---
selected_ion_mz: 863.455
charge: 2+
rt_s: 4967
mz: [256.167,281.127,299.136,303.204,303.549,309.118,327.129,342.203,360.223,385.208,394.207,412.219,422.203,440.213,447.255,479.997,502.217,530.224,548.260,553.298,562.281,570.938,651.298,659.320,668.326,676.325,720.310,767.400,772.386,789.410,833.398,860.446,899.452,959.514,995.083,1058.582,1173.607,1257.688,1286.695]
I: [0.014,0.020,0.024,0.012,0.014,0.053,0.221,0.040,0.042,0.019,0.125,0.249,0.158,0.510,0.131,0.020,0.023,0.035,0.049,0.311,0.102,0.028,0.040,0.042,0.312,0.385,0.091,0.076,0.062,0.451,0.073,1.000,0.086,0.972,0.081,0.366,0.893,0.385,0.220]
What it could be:
* (pyro)-QNTLLDVVAINDSGGVK (prob. 0.99)
Elemental formula: C74H124N20O27
Calculated mass: 1724.8945 Da
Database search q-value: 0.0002
Precursor neutral mass: 1724.895 Da
Peak labels: a3 at 299.14, y3 at 303.20, b3-H2O at 309.12, b3 at 327.13, internal-LLD at 342.20, y4 at 360.22, internal-DVVA at 385.21, a4 at 412.22, b4-H2O at 422.20, b4 at 440.21, y5 at 447.26, b5 at 553.30, y6 at 562.28, b6-NH3 at 651.30, b6 at 668.33, y7 at 676.33, b7 at 767.40, y8-NH3 at 772.39, y8 at 789.41, y9 at 860.45, y10 at 959.51, y11 at 1058.58, y12 at 1173.61, y13 at 1286.70

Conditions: The biological source of the sample is Chlamydomonas reinhardtii. Proteolysis was carried out with trypsin. Tandem mass spectra were obtained on Q Exactive HF.